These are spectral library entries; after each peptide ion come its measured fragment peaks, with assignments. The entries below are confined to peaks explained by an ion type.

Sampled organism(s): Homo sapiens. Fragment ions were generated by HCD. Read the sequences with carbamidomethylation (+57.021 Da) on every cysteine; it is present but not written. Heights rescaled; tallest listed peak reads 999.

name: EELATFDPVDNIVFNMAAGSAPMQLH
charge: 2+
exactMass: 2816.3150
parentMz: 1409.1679
MZ: [110.072, 156.077, 173.093, 259.093, 268.166, 269.161, 286.177, 312.156, 354.167, 357.160, 364.151, 372.177, 380.193, 397.216, 425.204, 426.200, 427.183, 435.188, 443.214, 470.244, 526.252, 539.285, 544.263, 625.314, 638.353, 673.320, 691.329, 696.351, 783.382, 788.347, 806.358, 840.404, 911.442, 982.480, 1002.485, 1006.494, 1113.520, 1227.564, 1231.550, 1326.624, 1344.636, 1374.633, 1425.691, 1473.701, 1586.790, 1700.825, 1815.854, 2011.993, 2127.014]
abundance: [36, 131, 40, 165, 45, 111, 35, 83, 211, 145, 84, 172, 55, 112, 124, 102, 45, 94, 117, 128, 197, 147, 118, 999, 76, 122, 55, 315, 132, 94, 158, 501, 390, 357, 48, 55, 168, 266, 40, 105, 86, 409, 35, 331, 53, 60, 75, 170, 50]
ann: ["Imm-H", "y1", "int AT", "b2", "int LAT-H2O", "y2", "int LAT", "int DPV", "b3-H2O", "int PMQ", "int TFD", "b3", "y3-NH3", "y3", "b4-H2O", "int PVDN", "int DPVD", "int ATFD", "b4", "int PMQL", "b5-H2O", "int PVDNI", "b5", "y5", "int PVDNIV", "b6-H2O", "b6", "y6", "y7", "b7-H2O", "b7", "y8", "y9", "y10", "b9", "y19(2+)", "y11", "y12", "b11", "b12-H2O", "b12", "y13", "b13-H2O", "y14", "y15", "y16", "y17", "y19", "y20"]
Certainty: 0.99

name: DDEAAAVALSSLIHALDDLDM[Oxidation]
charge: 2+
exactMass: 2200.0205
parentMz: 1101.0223
MZ: [166.053, 201.087, 217.082, 231.061, 242.150, 245.076, 263.069, 281.080, 313.187, 316.114, 344.145, 360.103, 387.151, 394.164, 413.130, 431.141, 459.172, 484.167, 502.178, 509.191, 555.204, 573.215, 624.218, 654.272, 672.283, 725.310, 743.320, 808.339, 856.404, 943.436, 945.398, 1058.482, 1171.567, 1258.597, 1345.630, 1458.714, 1465.748, 1529.751, 1577.818, 1628.820, 1699.858, 1807.872]
abundance: [518, 139, 162, 221, 78, 92, 162, 999, 71, 188, 76, 254, 109, 165, 114, 363, 97, 159, 455, 70, 200, 877, 97, 100, 456, 71, 379, 61, 168, 78, 277, 141, 72, 155, 286, 176, 122, 348, 114, 117, 75, 66]
ann: ["y1", "int EA", "y2-CH4SO", "b2", "int AAV", "int DE", "y2-H2O", "y2", "int AAAV", "int DEA", "int LDD", "b3", "int DEAA", "y3", "b4-H2O", "b4", "int DDLD", "b5-H2O", "b5", "y4", "b6-H2O", "b6", "y5", "b7-H2O", "b7", "b8-H2O", "b8", "y7", "b9", "b10", "y8", "y9", "y10", "y11", "y12", "y13", "y14-CH4SO", "y14", "b16", "y15", "y16", "b18"]
Certainty: 0.99

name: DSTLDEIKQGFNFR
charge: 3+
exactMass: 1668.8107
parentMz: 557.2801
MZ: [120.081, 175.072, 175.119, 185.056, 187.145, 197.129, 203.067, 215.140, 217.082, 229.119, 242.187, 245.077, 286.104, 304.115, 312.156, 322.188, 330.167, 358.161, 399.188, 436.231, 440.228, 448.741, 459.210, 471.248, 505.284, 560.800, 569.806, 583.301, 618.315, 618.808, 627.319, 640.322, 675.348, 683.861, 725.378, 725.875, 734.385, 751.355, 768.380, 777.901, 879.443, 896.475, 1009.559, 1253.638]
abundance: [75, 440, 85, 84, 294, 96, 176, 130, 56, 124, 88, 277, 415, 66, 70, 75, 109, 291, 44, 165, 47, 335, 117, 36, 221, 186, 170, 128, 35, 146, 961, 891, 88, 575, 36, 63, 440, 185, 999, 36, 42, 547, 122, 71]
ann: ["Imm-F", "a2", "y1", "b2-H2O", "int TL-CO", "int TL-H2O", "b2", "int TL", "int DE-CO", "int LD", "int IK", "int DE", "b3-H2O", "b3", "int TLD-H2O", "y2", "int TLD", "int LDE", "b4-H2O", "y3", "y7-NH3(2+)", "y7(2+)", "int TLDE", "int LDEI", "y8(2+)", "y9-H2O(2+)", "y9(2+)", "y4", "y10-H2O(2+)", "y10-NH3(2+)", "y10(2+)", "y5", "y11-NH3(2+)", "y11(2+)", "y12-H2O(2+)", "y12-NH3(2+)", "y12(2+)", "y6-NH3", "y6", "y13(2+)", "y7-NH3", "y7", "y8", "y10"]
Certainty: 0.99

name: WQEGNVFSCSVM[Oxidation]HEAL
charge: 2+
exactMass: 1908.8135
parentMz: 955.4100
MZ: [110.072, 120.081, 159.092, 258.110, 267.109, 285.102, 287.151, 298.119, 301.114, 315.146, 400.182, 414.145, 427.162, 444.188, 469.240, 598.223, 616.275, 697.294, 714.314, 802.372, 962.405, 985.436, 1049.440, 1132.509, 1196.509, 1295.577, 1402.646, 1466.634, 1531.683, 1595.687]
abundance: [105, 52, 999, 63, 106, 50, 76, 522, 70, 393, 62, 49, 57, 107, 203, 135, 160, 122, 75, 89, 88, 110, 215, 163, 301, 53, 68, 96, 123, 137]
ann: ["Imm-H", "Imm-F", "Imm-W", "int QE", "int HE", "int M[Oxidation]H", "a2", "b2-NH3", "int EGN", "b2", "int EGNV", "int M[Oxidation]HE", "b3-NH3", "b3", "y4", "b5-NH3", "y5", "b6-NH3", "b6", "y7", "y8", "y9-CH4SO", "y9", "y10-CH4SO", "y10", "y11", "y13-CH4SO", "y13", "y14-CH4SO", "y14"]
Certainty: 0.99

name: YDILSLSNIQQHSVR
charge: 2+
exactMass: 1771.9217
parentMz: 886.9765
MZ: [136.077, 175.120, 199.182, 201.125, 227.177, 229.120, 251.104, 274.189, 279.100, 296.199, 314.209, 342.205, 361.222, 364.189, 392.184, 477.276, 498.283, 505.270, 534.786, 564.310, 574.290, 591.331, 592.301, 626.340, 634.844, 687.378, 691.386, 705.387, 737.376, 739.410, 747.929, 754.402, 805.438, 867.487, 877.970, 878.469, 981.529, 1019.544, 1050.554, 1051.538, 1068.564, 1164.622, 1181.648, 1250.667, 1251.662, 1268.682, 1364.740, 1381.767]
abundance: [119, 118, 55, 67, 49, 43, 61, 63, 386, 54, 42, 42, 180, 91, 539, 58, 245, 78, 52, 46, 169, 70, 115, 237, 217, 43, 232, 32, 38, 60, 139, 439, 47, 207, 49, 113, 337, 34, 20, 80, 999, 46, 440, 45, 130, 934, 43, 271]
ann: ["Imm-Y", "y1", "int IL-CO", "int LS", "int IL", "int DI", "a2", "y2", "b2", "int ILS-H2O", "int ILS", "int DIL", "y3", "a3", "b3", "a4", "y4", "b4", "y9(2+)", "a5", "b5-H2O", "y10(2+)", "b5", "y5", "y11(2+)", "b6-H2O", "y12(2+)", "b6", "y6-NH3", "y13-NH3(2+)", "y13(2+)", "y6", "y14(2+)", "y7", "p-H2O(2+)", "p-NH3(2+)", "y8", "b9", "y9-H2O", "y9-NH3", "y9", "y10-NH3", "y10", "y11-H2O", "y11-NH3", "y11", "y12-NH3", "y12"]
Certainty: 0.99